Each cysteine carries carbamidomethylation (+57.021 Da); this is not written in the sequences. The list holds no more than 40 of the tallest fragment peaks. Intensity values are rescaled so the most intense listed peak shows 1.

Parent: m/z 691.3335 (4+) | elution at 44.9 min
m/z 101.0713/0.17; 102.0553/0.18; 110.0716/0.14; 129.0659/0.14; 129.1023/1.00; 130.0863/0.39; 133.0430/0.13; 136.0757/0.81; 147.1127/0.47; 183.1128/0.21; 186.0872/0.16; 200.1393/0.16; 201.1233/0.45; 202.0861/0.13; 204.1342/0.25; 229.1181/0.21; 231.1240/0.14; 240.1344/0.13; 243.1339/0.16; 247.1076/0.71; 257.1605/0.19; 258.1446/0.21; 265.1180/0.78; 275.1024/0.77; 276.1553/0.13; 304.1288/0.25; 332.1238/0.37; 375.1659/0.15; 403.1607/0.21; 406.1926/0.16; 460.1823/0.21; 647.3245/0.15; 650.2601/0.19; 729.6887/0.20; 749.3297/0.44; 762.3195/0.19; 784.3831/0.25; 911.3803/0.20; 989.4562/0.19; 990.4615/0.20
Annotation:
| m/z | ion |
|---|---|
| 101.0713 | Imm-Q |
| 102.0553 | a1 |
| 110.0716 | Imm-H |
| 129.0659 | internal GA |
| 129.1023 | y1-H2O |
| 130.0863 | y1-NH3 |
| 133.0430 | Imm-C(cam) |
| 136.0757 | Imm-Y |
| 147.1127 | y1 |
| 186.0872 | internal GAG |
| 201.1233 | internal LD-CO |
| 229.1181 | internal LD |
| 243.1339 | internal EI |
| 258.1446 | y2-H2O |
| 265.1180 | a2 |
| 275.1024 | b2-H2O |
| 276.1553 | y2 |
| 332.1238 | b3-H2O |
| 403.1607 | b4-H2O |
| 460.1823 | b5-H2O |
| 647.3245 | y5 |
| 784.3831 | y6 |
Suggested sequence: EYGAGVCSTRQEIGNLDKHEELEK
Confidence: tentative

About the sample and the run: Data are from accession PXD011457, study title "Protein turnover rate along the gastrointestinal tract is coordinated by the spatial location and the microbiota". This one is from Mus musculus. Recorded for this sample: fraction: SAX fraction pH 3. The enzyme used for digestion was trypsin. Method used for fragmentation: HCD.